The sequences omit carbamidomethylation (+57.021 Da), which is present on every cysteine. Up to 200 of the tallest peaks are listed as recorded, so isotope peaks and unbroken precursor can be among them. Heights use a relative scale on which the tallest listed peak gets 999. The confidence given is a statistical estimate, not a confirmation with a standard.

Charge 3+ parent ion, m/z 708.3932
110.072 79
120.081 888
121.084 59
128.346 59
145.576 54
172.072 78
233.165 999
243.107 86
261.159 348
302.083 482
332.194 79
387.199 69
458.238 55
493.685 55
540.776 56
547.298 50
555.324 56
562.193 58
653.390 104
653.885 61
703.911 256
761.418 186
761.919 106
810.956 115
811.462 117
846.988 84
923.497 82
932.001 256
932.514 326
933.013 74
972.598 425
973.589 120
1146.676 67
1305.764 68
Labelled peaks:
- immonium H, 110.072
- immonium F, 120.081
- immonium F 13C, 121.084
- int. GN, 172.072
- a2, 233.165
- int. GNA, 243.107
- b2, 261.159
- y4, 332.194
- y11++, 555.324
- y13++, 653.390
- y14++, 703.911
- y15++, 761.418
- y15++ 13C, 761.919
- y16++, 810.956
- y16++ 13C, 811.462
- y19-NH3++, 923.497
- y19++, 932.001
- y10, 972.598
- y13, 1305.764
Matches:
1. FLGNAVDTPVHPFVAILGGAK (good)
Error: +0.1 ppm
Protein match: Phosphoglycerate kinase (pgk, A0A3Q8C902)
Location: 183-203
Taxon: Liquorilactobacillus hordei
Residues whose order the peaks leave open: F1-L2, G3-A5, P9-V10, P12-L17, G18-K21

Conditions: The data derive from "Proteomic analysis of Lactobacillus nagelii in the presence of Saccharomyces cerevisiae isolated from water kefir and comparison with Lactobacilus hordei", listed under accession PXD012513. Sample details: organism: Liquorilactobacillus hordei; strain: TMW 1.1822; material: whole culture cells; treatment: none (single culture); time: 10 hour; medium: water kefir medium. Protein cleavage by trypsin. Note that the data were acquired on Q Exactive HF with HCD fragmentation.